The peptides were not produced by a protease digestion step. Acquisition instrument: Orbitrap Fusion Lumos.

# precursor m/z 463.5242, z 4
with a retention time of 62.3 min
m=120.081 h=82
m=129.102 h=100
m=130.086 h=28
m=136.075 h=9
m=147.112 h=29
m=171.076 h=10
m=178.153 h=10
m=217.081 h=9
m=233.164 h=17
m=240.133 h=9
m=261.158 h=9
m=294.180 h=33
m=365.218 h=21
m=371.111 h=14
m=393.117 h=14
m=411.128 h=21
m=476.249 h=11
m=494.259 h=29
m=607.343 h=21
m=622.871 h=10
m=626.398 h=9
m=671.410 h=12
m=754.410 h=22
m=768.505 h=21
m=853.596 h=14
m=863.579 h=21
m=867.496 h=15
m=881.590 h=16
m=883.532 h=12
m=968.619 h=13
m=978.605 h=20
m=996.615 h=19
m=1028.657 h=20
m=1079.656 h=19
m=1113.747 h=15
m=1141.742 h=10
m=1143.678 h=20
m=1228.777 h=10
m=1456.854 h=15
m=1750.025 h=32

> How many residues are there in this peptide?
Length: 15 residues.

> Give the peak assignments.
{"147.11": "y(1)", "294.18": "y(2)", "365.22": "y(3)", "494.26": "y(4)", "607.34": "y(5)", "754.41": "y(6)", "867.50": "y(7)", "1750.03": "y(14)", "217.08": "b(2)", "622.87": "b(10)^2+", "129.10": "y(1)-H2O", "130.09": "y(1)-NH3", "476.25": "y(4)-H2O", "1079.66": "b(9)-H2O", "233.16": "LF-CO internal", "261.16": "LF internal", "120.08": "immonium F"}

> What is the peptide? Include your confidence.
TDLRIKEKLFLEAFK - 99%

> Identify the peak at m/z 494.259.
At m/z 494.259 the ion is y(4), which denotes the last 4 residues (EAFK), charge 1+.

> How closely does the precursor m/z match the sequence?
The error is +0.6 ppm, given a calculated m/z of 463.5239.

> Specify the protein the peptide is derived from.
IgG receptor FcRn large subunit p51 (FCGRT, P55899, Homo sapiens), residues 89 to 103.

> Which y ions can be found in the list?
y1, y2, y3, y4, y5, y6, y7 and y14.